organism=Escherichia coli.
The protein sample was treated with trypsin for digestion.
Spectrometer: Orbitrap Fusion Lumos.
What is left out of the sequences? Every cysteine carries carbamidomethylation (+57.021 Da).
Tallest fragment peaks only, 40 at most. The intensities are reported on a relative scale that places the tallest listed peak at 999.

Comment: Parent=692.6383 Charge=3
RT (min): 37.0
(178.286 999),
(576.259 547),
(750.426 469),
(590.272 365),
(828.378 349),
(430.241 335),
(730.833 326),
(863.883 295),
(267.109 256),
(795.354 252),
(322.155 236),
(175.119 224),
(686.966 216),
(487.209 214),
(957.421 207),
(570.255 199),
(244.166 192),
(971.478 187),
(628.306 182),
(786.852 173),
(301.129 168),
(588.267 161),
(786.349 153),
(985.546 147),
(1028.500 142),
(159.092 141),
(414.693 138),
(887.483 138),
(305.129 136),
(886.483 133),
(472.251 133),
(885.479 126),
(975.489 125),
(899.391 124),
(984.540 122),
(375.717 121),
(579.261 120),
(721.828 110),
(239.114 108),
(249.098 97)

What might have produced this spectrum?
- WYHEGLDAFEHTCPTGR (near certain, 99%)

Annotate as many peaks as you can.
- y15^3, 576.26
- y5, 590.27
- y7, 828.38
- y4, 430.24
- y13^2, 730.83
- y15^2, 863.88
- int(HE), 267.11
- y14^2, 795.35
- a2, 322.16
- y1, 175.12
- p-NH3^3, 686.97
- b3, 487.21
- y8, 957.42
- int(YH), 301.13
- y10^2, 588.27
- imm(W), 159.09
- y7^2, 414.69
- y10-H2O^2, 579.26
- y13-H2O^2, 721.83
- int(HT), 239.11
- int(HE-H2O), 249.10